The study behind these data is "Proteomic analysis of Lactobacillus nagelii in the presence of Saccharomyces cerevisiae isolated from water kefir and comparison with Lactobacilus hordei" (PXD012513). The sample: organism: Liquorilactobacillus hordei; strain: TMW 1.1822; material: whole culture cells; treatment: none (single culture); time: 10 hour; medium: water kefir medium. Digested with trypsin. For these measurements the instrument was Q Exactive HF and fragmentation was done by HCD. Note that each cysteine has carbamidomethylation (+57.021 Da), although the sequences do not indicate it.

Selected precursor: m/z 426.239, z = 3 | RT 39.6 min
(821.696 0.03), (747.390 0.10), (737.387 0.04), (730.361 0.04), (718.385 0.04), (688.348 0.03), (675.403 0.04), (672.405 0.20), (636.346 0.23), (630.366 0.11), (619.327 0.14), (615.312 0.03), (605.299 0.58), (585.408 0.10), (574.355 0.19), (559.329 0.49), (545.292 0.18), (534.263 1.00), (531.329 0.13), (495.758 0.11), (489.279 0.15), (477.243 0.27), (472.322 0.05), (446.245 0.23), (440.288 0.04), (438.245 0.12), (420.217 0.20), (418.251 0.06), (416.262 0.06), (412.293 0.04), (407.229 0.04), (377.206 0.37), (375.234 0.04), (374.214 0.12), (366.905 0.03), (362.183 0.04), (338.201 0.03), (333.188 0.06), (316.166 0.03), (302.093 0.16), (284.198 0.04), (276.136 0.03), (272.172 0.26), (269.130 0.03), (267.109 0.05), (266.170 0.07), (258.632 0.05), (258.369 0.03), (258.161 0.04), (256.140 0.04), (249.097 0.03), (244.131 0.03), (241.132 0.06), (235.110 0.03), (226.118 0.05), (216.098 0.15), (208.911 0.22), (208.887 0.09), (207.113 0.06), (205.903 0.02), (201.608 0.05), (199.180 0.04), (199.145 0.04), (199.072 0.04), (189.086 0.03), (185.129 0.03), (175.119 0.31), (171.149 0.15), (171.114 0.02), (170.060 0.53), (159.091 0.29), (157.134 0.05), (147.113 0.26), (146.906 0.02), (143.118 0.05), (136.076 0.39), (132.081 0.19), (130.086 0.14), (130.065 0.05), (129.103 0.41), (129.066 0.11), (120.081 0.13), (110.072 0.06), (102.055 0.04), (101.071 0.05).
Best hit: M(ox)KGIILAGGSGTR
Match confidence: 0.99
Mods: oxidation on M1 | Formula: C53H97N17O17S | Theoretical neutral mass: 1275.6969 Da | Intensity explained: 36% | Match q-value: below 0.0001 | Residues the ladder does not order: M1-K2, G3-I4, G11-T12
Explained peaks:
y1+	175.119
y4-H2O++	201.608
y2-H2O+	258.161
y6-H2O++	258.632
b2+	276.136
internal GII	284.198
y3-NH3+	316.166
y3+	333.188
y9-H2O++	407.229
internal KGII	412.293
a4+	418.251
y4+	420.217
b4+	446.245
y5+	477.243
a5+	531.329
y6+	534.263
b5+	559.329
y7+	605.299
b6+	672.405
y8+	718.385